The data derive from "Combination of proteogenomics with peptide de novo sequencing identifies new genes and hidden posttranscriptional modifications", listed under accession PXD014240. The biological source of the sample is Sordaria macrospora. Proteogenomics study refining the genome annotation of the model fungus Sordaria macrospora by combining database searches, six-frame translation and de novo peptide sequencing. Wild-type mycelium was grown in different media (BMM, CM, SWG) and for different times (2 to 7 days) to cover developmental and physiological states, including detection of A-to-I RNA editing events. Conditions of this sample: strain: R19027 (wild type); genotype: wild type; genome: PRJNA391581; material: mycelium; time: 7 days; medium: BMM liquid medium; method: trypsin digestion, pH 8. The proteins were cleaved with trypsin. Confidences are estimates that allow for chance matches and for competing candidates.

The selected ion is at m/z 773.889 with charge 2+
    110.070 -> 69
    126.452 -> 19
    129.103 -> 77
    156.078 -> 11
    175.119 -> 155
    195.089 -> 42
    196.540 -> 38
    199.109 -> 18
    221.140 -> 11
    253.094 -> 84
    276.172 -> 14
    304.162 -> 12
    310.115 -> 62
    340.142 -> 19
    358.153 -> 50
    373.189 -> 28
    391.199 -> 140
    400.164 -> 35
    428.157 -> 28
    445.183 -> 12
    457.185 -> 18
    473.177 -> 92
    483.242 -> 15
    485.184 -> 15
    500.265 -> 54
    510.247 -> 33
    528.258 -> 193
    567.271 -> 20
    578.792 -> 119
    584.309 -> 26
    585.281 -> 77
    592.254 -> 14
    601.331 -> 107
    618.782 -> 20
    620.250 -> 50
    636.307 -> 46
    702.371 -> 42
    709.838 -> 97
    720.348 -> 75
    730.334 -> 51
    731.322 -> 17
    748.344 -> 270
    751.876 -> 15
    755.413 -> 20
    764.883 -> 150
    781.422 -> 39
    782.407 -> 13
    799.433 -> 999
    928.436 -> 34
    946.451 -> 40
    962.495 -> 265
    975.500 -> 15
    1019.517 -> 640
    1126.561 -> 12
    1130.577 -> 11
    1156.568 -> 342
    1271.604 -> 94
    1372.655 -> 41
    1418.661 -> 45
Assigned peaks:
y1 +R: 175.119
y2 +E: 304.162
y5 +PSL: 601.331
y6 +T: 702.371
y7 +P: 799.433
y8 +Y: 962.495
y9 +G: 1019.517
y10 +H: 1156.568
y10++: 578.792
y11 +D: 1271.604
y11++: 636.307
y12 +F: 1418.661
y12++: 709.838
b2 +KF: 276.172
b3 +D: 391.199
b4 +H: 528.258
b5 +G: 585.281
b6 +Y: 748.344
b8 +PT: 946.451
b12: 1372.655
y5-NH3: 584.309
y7-H2O: 781.422
y7-NH3: 782.407
b3-H2O: 373.189
b4-H2O: 510.247
b5-H2O: 567.271
b6-H2O: 730.334
b6-NH3: 731.322
b8-H2O: 928.436
a4: 500.265
a6: 720.348
p-H2O++: 764.883
int(HG): 195.089
int(PT): 199.109
int(DH): 253.094
int(DHG): 310.115
int(HGY): 358.153
int(FDH): 400.164
int(FDHG): 457.185
int(DHGY): 473.177
immonium H: 110.070
Call: KFDHGYPTPSLER
P(correct): 99%
Next best: -
PTMs: none; Molecular formula: C70H103N19O21; Intensity explained: 92%; Bonds covered: 10 of 12; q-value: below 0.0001; Protein match: Amine oxidase domain-containing protein (SMACR_02507, A0A8S8ZV60); Protein positions: 412-424; Stretches of unproven order: P9-L11